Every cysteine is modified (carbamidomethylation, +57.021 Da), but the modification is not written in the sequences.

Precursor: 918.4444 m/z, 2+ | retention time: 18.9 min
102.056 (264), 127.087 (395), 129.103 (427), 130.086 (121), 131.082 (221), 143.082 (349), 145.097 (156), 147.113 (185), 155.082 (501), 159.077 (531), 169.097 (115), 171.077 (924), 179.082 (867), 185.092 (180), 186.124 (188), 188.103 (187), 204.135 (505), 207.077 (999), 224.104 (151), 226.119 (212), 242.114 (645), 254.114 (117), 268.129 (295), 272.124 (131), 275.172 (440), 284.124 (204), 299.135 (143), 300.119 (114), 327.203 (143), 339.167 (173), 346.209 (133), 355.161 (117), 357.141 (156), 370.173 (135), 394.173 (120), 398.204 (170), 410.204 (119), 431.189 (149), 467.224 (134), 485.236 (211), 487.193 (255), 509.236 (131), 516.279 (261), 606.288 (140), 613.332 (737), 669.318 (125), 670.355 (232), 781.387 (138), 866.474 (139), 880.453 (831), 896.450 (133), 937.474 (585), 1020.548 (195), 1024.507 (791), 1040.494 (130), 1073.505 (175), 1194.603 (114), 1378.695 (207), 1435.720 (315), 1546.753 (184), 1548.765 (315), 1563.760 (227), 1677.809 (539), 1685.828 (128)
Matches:
1. TGP[Oxidation]P[Oxidation]GP[Oxidation]SGISGPP[Oxidation]GPP[Oxidation]GAAGK (more likely than not, 70%)
Observed mass: 1834.874 Da
What each peak is:
m/z 129.10: y1-H2O
m/z 130.09: y1-NH3
m/z 131.08: a2
m/z 147.11: y1
m/z 159.08: b2
m/z 186.12: y2-H2O
m/z 204.14: y2
m/z 224.10: internal SGP-H2O
m/z 242.11: internal SGP
m/z 254.11: b3-H2O
m/z 268.13: internal GPP[Oxidation]
m/z 272.12: b3
m/z 275.17: y3
m/z 284.12: internal GP[Oxidation]P[Oxidation]
m/z 339.17: internal PP[Oxidation]GA
m/z 346.21: y4
m/z 355.16: internal SGPP[Oxidation]
m/z 370.17: internal P[Oxidation]GAAG
m/z 410.20: internal PP[Oxidation]GAA
m/z 467.22: internal PP[Oxidation]GAAG
m/z 509.24: internal P[Oxidation]GPP[Oxidation]GA
m/z 516.28: y6
m/z 613.33: y7
m/z 670.36: y8
m/z 880.45: y10
m/z 937.47: y11
m/z 1024.51: y12
m/z 1194.60: y14
m/z 1546.75: y18-H2O
m/z 1677.81: y19

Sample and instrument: Source species: Equus caballus. Experimental condition: material: superficial digital flexor tendon fascicles; time: 1-2 years. Digestion enzyme: trypsin. Data acquired on Q Exactive.